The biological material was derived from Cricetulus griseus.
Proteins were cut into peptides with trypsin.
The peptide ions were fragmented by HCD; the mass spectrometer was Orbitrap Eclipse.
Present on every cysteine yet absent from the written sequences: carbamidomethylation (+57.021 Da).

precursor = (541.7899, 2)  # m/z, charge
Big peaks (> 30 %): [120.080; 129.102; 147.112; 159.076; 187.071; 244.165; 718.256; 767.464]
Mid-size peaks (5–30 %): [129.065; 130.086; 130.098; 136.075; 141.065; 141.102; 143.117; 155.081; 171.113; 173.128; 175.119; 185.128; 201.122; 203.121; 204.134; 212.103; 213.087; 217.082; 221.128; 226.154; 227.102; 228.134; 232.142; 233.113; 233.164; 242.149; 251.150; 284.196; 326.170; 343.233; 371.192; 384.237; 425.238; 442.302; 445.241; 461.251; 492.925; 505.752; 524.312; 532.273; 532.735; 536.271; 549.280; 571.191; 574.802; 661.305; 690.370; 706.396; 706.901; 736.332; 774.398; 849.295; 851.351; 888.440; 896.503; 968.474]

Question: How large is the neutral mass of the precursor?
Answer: The m/z less the proton mass (1.00728), all multiplied by 2, is 1081.565 Da.

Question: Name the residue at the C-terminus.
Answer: Lysine [K].

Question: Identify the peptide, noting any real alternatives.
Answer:
- GEEPDIVVPK (very high, 99%)

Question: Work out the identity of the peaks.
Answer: y1-H2O (129.102) | y1-NH3 (130.086) | y1 (147.112) | a2 (159.076) | b2 (187.071) | y2-H2O (226.154) | y2 (244.165) | int(PDI) (326.170) | y3 (343.233) | y7^2 (384.237) | int(PDIV) (425.238) | y4 (442.302) | y7 (767.464) | y8 (896.503)

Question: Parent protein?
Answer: Coiled-coil domain containing 137 (Ccdc137, A0A3L7H9Y5), residues 104 to 113 (other genes whose proteins hold it: 2).